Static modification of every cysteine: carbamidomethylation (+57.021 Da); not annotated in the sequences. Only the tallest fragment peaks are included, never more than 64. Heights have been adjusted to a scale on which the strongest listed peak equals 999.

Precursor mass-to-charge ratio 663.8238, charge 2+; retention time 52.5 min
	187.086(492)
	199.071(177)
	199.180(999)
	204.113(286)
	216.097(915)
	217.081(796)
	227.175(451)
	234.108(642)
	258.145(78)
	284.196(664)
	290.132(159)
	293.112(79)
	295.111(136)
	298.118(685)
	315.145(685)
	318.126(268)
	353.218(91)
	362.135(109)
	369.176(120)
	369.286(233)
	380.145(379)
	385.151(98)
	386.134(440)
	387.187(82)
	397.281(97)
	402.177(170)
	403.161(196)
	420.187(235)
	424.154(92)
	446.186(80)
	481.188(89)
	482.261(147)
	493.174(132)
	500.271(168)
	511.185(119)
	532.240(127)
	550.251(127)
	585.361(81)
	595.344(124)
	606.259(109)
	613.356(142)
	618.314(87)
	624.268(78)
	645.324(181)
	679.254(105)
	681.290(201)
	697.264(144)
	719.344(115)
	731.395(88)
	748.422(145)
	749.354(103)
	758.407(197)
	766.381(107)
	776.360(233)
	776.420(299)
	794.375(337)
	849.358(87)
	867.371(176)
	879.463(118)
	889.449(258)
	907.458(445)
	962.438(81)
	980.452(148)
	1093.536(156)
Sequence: LLGLSEYMWQS, very high
PTMs: none
Elemental formula: C61H91N13O18S
Mass error: +0.4 ppm
Bond coverage: 7 of 10
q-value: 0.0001
Organism: Chaetomium thermophilum
Residues whose order the peaks leave open: S5-E6, Q10-S11
Fragment ions: 199.180 a2 | 216.097 y2-H2O | 217.081 y2-NH3 | 227.175 b2 | 234.108 y2 | 258.145 internal-GLS | 284.196 b3 | 290.132 internal-MW-CO | 293.112 internal-EY | 295.111 internal-YM | 315.145 internal-WQ | 318.126 internal-MW | 362.135 internal-SEY-H2O | 369.286 a4 | 380.145 internal-SEY | 387.187 internal-GLSE | 397.281 b4 | 402.177 y3-H2O | 403.161 y3-NH3 | 420.187 y3 | 424.154 internal-EYM | 446.186 internal-MWQ | 481.188 internal-YMW | 511.185 internal-SEYM | 585.361 a6 | 595.344 b6-H2O | 613.356 b6 | 697.264 y5-NH3 | 748.422 a7 | 758.407 b7-H2O | 776.420 b7 | 879.463 a8 | 889.449 b8-H2O | 907.458 b8 | 1093.536 b9

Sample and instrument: The sample comes from Thermochaetoides thermophila. Peptides were generated by digestion with trypsin. MS instrument: Orbitrap Fusion Lumos | fragmentation: HCD.